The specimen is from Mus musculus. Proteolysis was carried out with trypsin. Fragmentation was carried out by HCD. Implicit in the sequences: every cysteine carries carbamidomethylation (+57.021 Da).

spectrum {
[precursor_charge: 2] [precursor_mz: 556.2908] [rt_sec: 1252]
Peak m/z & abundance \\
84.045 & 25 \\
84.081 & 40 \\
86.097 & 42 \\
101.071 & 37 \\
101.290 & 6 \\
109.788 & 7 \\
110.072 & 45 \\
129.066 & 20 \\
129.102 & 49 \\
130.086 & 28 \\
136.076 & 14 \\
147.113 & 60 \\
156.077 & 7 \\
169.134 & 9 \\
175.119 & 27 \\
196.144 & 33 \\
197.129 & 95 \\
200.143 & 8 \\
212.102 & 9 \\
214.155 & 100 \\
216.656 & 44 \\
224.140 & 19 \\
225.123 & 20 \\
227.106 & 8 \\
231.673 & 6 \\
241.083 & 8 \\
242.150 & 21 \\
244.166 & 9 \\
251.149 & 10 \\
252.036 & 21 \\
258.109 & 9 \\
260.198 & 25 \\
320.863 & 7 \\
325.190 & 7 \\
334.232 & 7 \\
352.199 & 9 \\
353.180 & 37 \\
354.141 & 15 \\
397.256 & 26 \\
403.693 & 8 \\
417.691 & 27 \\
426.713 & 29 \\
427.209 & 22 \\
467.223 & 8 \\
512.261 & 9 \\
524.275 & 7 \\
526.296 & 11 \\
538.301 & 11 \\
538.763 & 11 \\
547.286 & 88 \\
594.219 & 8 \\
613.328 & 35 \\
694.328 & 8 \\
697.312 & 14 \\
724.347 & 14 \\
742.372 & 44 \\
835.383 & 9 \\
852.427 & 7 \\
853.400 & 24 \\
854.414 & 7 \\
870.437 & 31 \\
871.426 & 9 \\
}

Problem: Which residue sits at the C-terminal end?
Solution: It is lysine (K).

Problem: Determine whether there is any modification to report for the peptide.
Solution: No, none to report.

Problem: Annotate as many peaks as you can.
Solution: 84.045 (imm(E-H2O)); 84.081 (imm(K-NH3)); 86.097 (imm(L/I)); 101.071 (a1); 110.072 (imm(H)); 129.102 (y1-H2O); 130.086 (y1-NH3); 147.113 (y1); 214.155 (a2); 224.140 (b2-H2O); 225.123 (b2-NH3); 242.150 (b2); 251.149 (int(HI)); 258.109 (int(QE)); 260.198 (y2); 352.199 (b3-H2O); 353.180 (b3-NH3); 354.141 (int(SEH)); 397.256 (y3); 417.691 (b7-H2O++); 426.713 (y7-H2O++); 427.209 (y7-NH3++); 467.223 (int(SEHI)); 526.296 (y4); 547.286 (prec-H2O++); 613.328 (y5); 697.312 (b6-H2O); 742.372 (y6); 852.427 (y7-H2O); 853.400 (y7-NH3); 870.437 (y7)

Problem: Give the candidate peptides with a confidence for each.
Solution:
#1 QIQESEHIK: 0.99

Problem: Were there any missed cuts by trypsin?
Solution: No.